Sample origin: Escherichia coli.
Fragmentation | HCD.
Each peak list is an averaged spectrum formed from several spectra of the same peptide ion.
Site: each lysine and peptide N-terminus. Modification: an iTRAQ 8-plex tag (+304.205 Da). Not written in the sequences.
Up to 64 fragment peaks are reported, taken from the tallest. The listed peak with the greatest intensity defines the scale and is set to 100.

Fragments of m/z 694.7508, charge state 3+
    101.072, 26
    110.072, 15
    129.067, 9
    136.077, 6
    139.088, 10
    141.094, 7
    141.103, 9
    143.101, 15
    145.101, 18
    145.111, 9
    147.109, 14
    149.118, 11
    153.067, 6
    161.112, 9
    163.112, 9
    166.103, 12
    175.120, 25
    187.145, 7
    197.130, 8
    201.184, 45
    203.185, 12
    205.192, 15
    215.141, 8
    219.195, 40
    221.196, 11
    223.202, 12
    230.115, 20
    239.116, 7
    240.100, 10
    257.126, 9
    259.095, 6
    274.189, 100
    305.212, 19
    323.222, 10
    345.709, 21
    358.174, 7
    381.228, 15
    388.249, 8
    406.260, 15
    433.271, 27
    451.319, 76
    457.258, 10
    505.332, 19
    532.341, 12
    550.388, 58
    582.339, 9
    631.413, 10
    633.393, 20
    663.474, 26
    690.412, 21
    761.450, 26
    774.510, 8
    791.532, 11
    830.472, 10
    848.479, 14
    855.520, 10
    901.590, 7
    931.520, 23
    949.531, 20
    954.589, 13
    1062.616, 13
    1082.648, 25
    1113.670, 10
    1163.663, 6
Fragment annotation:
y1 451.319
y2 550.388
y3 663.474
y4 791.532
b1 406.260
b2 505.332
b3 633.393
b4 690.412
b5 761.450
b6 848.479
b7 949.531
b8 1062.616
b9 1163.663
y4-17 774.510
b6-18 830.472
b7-18 931.520
int. QGA 257.126
int. TQQ 358.174
immonium Q 101.072
intact tag 305.212
Peptide call: TVQGASTLTQQLVK, very high
Formula: C77[13C]14H160N24[15N]2O28
Matched intensity: 39%
Protein match: Penicillin-binding protein 1B (mrcB, P02919)
Location: 261-274
Residues whose order the peaks leave open: none